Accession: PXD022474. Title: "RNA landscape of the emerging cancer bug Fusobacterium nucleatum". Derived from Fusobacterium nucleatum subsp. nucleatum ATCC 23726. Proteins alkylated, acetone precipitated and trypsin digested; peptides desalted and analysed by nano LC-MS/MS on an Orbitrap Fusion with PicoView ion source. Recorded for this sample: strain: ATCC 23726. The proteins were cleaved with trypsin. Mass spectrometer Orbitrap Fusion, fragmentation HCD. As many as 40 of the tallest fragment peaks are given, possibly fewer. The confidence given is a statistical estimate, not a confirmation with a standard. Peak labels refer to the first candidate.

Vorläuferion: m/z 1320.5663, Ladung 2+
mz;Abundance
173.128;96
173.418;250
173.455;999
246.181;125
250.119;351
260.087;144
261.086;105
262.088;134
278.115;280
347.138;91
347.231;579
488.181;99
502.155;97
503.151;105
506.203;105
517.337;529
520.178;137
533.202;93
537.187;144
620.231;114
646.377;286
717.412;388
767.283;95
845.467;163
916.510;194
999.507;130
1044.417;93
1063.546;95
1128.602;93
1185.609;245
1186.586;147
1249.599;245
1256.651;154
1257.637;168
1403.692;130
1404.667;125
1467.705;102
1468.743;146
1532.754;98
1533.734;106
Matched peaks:
246.181  y2 +VK
347.231  y3 +T
517.337  y5 +GI
646.377  y6 +E
717.412  y7 +A
845.467  y8 +Q
1063.546  y10 +MS
1249.599  y12 +GE
1467.705  y14 +M[Oxidation]A
278.115  b2 +NY
537.187  b5 +SGD
1044.417  b9
1403.692  y14-CH4SO
261.086  b2-NH3
347.138  b3-H2O
520.178  b5-NH3
250.119  a2
260.087  SGD internal
262.088  M[Oxidation]N internal
Peptide candidates: {"NYSGDVM[Oxidation]NFEM[Oxidation]AGEMSQAEGITVK": "99%"}
Modifications: oxidation on M7 and oxidation on M11
Chemical formula: C109H170N28O42S3
Calculated monoisotopic mass: 2639.1190 Da
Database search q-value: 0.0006
Source protein: phosphoenolpyruvate--glycerone phosphotransferase (dhaK, A0AAX3MB91)
Residues: 105-128
Precursor neutral mass: 2639.118 Da
Order not shown by the fragments: N1-Y2, S3-D5, V6-F9, M11-A12, G13-E14, M15-S16, G20-I21, V23-K24